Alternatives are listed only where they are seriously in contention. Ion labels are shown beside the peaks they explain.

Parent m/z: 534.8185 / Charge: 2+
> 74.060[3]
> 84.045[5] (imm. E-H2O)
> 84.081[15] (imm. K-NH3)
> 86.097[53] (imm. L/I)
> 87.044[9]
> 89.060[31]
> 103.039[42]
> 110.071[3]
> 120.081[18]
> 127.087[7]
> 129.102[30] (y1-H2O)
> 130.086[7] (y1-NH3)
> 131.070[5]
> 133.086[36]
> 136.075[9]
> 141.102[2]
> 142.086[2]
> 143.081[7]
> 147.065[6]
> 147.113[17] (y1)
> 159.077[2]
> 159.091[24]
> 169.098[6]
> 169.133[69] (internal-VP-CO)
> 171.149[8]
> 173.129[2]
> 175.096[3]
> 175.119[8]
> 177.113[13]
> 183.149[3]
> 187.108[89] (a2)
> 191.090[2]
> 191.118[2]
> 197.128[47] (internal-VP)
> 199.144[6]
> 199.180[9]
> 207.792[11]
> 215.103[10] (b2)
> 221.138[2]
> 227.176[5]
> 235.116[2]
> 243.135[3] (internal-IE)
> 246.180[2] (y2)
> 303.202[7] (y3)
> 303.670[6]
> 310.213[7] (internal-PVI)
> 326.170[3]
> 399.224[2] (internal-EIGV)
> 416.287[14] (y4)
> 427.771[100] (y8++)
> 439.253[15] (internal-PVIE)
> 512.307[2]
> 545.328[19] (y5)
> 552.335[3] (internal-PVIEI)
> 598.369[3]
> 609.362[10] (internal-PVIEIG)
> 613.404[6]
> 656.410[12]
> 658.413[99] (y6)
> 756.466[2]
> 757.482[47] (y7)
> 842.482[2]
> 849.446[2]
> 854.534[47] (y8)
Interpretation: DVPVIEIGVK (99%)
Modified residues: none | Calculated mass: 1067.6227 Da | Error: -0.2 ppm | Explained intensity: 69% | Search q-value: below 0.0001 | Measured neutral mass: 1067.622 Da | Order not fixed by the main ion series: D1-V2

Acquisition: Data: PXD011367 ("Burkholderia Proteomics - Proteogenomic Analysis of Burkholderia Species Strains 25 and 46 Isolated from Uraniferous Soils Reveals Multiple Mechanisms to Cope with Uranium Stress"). The biological material was derived from Burkholderia sp. H5.7(2011). Sample conditions: strain: SRS-46; genome: SAMN08567954; material: cells; treatment: uranyl nitrate; dose: 1000 µM uranium; time: 1 day; medium: 4 M medium with 0.04% yeast extract. Proteins were cut into peptides with trypsin. Run on Q Exactive.